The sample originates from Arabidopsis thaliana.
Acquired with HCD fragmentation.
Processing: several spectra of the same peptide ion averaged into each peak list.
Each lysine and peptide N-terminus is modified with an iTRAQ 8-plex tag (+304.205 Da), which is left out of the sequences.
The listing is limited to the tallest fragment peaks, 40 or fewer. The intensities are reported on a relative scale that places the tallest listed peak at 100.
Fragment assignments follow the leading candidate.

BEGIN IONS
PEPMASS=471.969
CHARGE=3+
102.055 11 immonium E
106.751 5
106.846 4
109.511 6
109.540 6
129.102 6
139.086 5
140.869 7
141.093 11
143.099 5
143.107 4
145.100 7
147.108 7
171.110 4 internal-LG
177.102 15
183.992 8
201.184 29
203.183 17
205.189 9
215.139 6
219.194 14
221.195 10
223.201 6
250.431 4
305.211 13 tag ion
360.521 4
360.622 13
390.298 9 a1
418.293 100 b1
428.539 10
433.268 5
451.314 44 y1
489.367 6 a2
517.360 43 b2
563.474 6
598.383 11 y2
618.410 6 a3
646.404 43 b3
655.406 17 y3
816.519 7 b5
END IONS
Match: LVELGFK
Probability correct: 99%
Also possible: none found
Modified residues: only the fixed ones; Molecular formula: C53[13C]14H112N14[15N]2O16; Theoretical neutral mass: 1412.8853 Da; Intensity explained: 58%; Source protein: Serine hydroxymethyltransferase 3, chloroplastic (SHM3, Q94JQ3); Location: 390-396; Order taken from the database: none